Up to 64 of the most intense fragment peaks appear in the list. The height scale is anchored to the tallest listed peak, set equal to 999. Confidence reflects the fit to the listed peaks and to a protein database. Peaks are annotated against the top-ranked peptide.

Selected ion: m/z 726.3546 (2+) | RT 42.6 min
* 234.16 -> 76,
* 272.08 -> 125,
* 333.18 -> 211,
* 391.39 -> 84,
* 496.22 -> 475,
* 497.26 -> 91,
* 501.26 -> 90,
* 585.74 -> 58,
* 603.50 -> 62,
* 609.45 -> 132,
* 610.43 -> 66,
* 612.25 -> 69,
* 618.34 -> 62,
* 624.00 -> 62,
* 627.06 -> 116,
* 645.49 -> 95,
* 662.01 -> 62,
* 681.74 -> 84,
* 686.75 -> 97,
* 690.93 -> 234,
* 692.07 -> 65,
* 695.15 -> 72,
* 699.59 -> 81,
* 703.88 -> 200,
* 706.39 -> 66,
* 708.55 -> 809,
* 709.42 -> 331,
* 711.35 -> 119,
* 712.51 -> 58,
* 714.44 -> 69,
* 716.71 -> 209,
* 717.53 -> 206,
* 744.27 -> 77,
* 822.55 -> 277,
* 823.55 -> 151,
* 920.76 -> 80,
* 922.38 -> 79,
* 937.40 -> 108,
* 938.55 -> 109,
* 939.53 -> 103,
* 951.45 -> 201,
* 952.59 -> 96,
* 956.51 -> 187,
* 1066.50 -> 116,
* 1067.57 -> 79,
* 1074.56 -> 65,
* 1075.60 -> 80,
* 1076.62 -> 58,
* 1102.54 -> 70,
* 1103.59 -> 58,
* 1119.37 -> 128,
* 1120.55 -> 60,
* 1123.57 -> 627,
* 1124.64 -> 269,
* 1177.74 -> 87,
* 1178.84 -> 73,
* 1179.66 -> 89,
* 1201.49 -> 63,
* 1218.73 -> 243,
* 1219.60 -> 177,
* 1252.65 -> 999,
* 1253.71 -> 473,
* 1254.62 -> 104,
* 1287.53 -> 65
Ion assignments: 234.16 -> y2, 333.18 -> y3, 496.22 -> y4, 497.26 -> y4 iso1, 501.26 -> b5, 609.45 -> y5, 610.43 -> y5 iso1, 612.25 -> b6-H2O, 627.06 -> y11(2+), 690.93 -> y12(2+), 706.39 -> y6-NH3, 711.35 -> b7-H2O, 712.51 -> b7-H2O iso1, 822.55 -> y7, 823.55 -> y7 iso1, 938.55 -> b9-H2O, 951.45 -> y8, 952.59 -> y8 iso1, 956.51 -> b9, 1066.50 -> y9, 1067.57 -> y9 iso1, 1102.54 -> b10-NH3, 1103.59 -> b10-NH3 iso1, 1119.37 -> b10, 1120.55 -> b10 iso1, 1123.57 -> y10, 1124.64 -> y10 iso1, 1201.49 -> b11-NH3, 1218.73 -> b11, 1219.60 -> b11 iso1, 1252.65 -> y11, 1253.71 -> y11 iso1, 1287.53 -> b12-H2O
Candidate sequences: {"AQEGDEVNLYVSK": 0.99}
Molecular formula: C62H98N16O24
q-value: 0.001
Neutral mass: 1450.695 Da
Residues whose order the peaks leave open: V7-N8, S12-K13

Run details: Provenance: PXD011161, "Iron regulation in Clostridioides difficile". The sample originates from Clostridioides difficile 050-P50-2011. The sample: material: cells (cytoplasmic proteome); genotype: wild type; treatment: low iron; dose: 0.2 µM iron; time: exponential growth phase; medium: Clostridium difficile minimal medium (CDMM). Proteolytic enzyme: trypsin. Data were collected with CID fragmentation on LTQ Orbitrap Elite. The fragment scans are low resolution (about ±0.5 m/z).